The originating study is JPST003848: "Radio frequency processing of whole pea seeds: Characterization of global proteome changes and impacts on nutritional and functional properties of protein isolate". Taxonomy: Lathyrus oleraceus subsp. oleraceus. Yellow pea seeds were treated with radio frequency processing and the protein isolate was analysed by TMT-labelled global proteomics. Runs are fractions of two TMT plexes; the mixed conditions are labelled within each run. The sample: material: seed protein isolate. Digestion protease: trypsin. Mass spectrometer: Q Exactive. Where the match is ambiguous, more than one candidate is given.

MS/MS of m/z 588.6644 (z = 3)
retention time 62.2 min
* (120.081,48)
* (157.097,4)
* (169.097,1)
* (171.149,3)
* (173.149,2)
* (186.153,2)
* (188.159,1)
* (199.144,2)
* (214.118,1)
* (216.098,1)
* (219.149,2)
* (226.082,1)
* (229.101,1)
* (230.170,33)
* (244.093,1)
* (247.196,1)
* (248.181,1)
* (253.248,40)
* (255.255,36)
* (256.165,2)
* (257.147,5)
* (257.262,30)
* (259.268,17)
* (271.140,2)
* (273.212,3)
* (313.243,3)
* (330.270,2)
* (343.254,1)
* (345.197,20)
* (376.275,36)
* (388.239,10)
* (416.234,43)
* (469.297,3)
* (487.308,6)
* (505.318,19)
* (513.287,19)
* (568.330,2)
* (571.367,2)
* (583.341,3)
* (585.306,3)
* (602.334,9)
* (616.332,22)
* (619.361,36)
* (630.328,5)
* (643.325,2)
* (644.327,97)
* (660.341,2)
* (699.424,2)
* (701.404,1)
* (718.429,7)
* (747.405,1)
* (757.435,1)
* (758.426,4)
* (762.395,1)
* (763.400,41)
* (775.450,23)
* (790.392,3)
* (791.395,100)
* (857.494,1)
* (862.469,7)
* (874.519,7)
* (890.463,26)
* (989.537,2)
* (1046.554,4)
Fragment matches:
  120.081 imm F
  157.097 int(VG)
  169.097 int(AP)
  171.149 int(VV-CO)
  199.144 int(VV)
  214.118 int(VN)
  216.098 int(NE-CO)
  226.082 int(NE-H2O)
  229.101 int(PM)
  230.170 whole tag
  244.093 int(NE)
  256.165 int(VVG)
  271.140 int(GVN)
  345.197 b_1+
  376.275 y_1+
  388.239 a_2+
  416.234 b_2+
  487.308 y_2-H2O+
  505.318 y_2+
  513.287 b_3+
  602.334 y_3-NH3+
  616.332 a_4+
  619.361 y_3+
  644.327 b_4+
  701.404 y_4-NH3+
  718.429 y_4+
  757.435 y_5-H2O+
  758.426 y_5-NH3+
  763.400 a_5+
  775.450 y_5+
  791.395 b_5+
  857.494 y_6-NH3+
  862.469 a_6+
  874.519 y_6+
  890.463 b_6+
  989.537 b_7+
  1046.554 b_8+
Interpretation: [+229.1629]-DAPMFVVGVNEK[+229.1629]
Assignment confidence: 99%
Next best: n/a
Error: +1.2 ppm
Backbone bonds with an ion: 11 of 11
Observed mass: 1762.971 Da
Residues the ladder does not order: none